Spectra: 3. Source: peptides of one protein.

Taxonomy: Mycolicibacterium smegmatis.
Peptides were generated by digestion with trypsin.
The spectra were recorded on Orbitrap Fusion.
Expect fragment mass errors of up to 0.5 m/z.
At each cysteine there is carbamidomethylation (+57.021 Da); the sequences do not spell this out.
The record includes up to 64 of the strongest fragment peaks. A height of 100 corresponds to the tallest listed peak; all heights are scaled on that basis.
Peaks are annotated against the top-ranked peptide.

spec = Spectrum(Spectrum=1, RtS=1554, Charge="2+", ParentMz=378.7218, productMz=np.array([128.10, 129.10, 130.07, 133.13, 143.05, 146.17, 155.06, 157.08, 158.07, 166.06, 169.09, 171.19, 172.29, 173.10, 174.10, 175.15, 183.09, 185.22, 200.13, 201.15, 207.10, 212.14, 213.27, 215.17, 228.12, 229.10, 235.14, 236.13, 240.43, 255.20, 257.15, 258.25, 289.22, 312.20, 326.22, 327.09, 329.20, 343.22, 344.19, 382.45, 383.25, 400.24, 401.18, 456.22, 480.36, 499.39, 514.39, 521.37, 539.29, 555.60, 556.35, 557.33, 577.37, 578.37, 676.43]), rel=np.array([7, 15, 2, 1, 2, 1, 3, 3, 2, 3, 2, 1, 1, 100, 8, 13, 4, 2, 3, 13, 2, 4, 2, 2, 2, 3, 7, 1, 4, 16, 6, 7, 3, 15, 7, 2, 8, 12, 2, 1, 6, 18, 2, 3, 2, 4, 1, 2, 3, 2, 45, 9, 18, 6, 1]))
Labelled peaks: 173.10 [a2], 556.35 [y6], 400.24 [y4], 255.20 [y2-NH3], 312.20 [y3-NH3], 201.15 [b2], 175.15 [y1], 557.33 [y6 isotope], 329.20 [y3], 258.25 [b3], 383.25 [y4-NH3], 499.39 [y5], 183.09 [b2-H2O], 157.08 [y1-H2O], 539.29 [y6-NH3], 401.18 [y4 isotope]
Peptide call: SLGVAGPR [very strong, 99%]

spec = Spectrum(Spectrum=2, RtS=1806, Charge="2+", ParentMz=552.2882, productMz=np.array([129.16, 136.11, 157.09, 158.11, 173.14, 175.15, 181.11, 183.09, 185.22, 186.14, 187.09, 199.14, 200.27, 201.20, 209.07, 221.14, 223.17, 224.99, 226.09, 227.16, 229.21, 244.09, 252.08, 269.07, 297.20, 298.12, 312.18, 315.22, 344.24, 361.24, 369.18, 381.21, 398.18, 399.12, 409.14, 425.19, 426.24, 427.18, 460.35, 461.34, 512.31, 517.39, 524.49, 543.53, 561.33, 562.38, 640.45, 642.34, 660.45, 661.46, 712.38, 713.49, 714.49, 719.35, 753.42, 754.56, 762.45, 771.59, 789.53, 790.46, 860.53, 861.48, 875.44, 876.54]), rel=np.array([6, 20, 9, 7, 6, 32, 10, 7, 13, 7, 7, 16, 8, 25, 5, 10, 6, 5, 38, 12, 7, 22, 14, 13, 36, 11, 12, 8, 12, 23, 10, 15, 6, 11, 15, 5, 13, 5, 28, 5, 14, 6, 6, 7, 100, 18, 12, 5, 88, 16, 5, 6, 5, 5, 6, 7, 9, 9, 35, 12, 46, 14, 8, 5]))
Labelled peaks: 561.33 [y5], 660.45 [y6], 860.53 [y8], 226.09 [b2-H2O], 297.20 [b3-H2O], 789.53 [y7], 175.15 [y1], 460.35 [y4], 361.24 [y3], 244.09 [b2], 562.38 [y5 isotope], 661.46 [y6 isotope], 861.48 [y8 isotope], 426.24 [b4-H2O], 790.46 [y7 isotope], 344.24 [y3-NH3], 157.09 [y1-H2O], 315.22 [b3], 642.34 [y6-H2O], 461.34 [y4 isotope]
Peptide call: ENAEVTVSVR [very strong, 99%]

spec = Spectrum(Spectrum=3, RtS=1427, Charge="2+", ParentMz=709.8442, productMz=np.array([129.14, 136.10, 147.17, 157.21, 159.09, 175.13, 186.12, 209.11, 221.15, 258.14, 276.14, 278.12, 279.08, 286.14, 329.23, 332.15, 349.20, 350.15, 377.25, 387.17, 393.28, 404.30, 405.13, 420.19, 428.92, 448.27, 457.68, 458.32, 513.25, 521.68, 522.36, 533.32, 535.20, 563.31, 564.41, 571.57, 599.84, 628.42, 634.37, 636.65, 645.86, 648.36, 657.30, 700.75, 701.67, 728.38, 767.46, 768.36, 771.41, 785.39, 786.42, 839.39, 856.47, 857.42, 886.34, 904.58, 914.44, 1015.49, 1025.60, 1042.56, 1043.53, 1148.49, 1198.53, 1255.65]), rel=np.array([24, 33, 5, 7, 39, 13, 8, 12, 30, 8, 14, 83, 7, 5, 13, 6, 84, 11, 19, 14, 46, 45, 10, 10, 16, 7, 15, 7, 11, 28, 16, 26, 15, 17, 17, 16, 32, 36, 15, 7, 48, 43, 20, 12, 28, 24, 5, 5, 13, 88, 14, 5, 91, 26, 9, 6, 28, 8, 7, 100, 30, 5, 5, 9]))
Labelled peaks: 1042.56 [y8], 856.47 [y7], 785.39 [y6], 349.20 [a4], 278.12 [b3], 393.28 [y6^2+], 404.30 [y3], 648.36 [y5], 159.09 [imm W], 628.42 [y11^2+], 599.84 [y10^2+], 1043.53 [y8 isotope], 221.15 [b2], 857.42 [y7 isotope], 533.32 [y4], 129.14 [y1-H2O], 377.25 [b4], 563.31 [b5], 428.92 [y7^2+], 571.57 [y9^2+], 634.37 [b6], 786.42 [y6 isotope], 771.41 [b7], 700.75 [precursor-H2O^2+], 405.13 [y3 isotope], 886.34 [b8], 1255.65 [y11], 1015.49 [b9], 1025.60 [y8-NH3], 1198.53 [y10], 286.14 [y2-NH3], 768.36 [y6-NH3], 767.46 [y6-H2O], 839.39 [y7-NH3], 147.17 [y1]
Peptide call: YGGVWAHDETRK [very strong, 99%]

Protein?
NADPH-dependent FMN reductase (MSMEI_0987, I7FIU5).

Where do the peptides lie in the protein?
YGGVWAHDETRK (120-131), SLGVAGPR (132-139), ENAEVTVSVR (160-169).

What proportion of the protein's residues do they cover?
The peptides include 30 of the 187 residues of the protein (16%).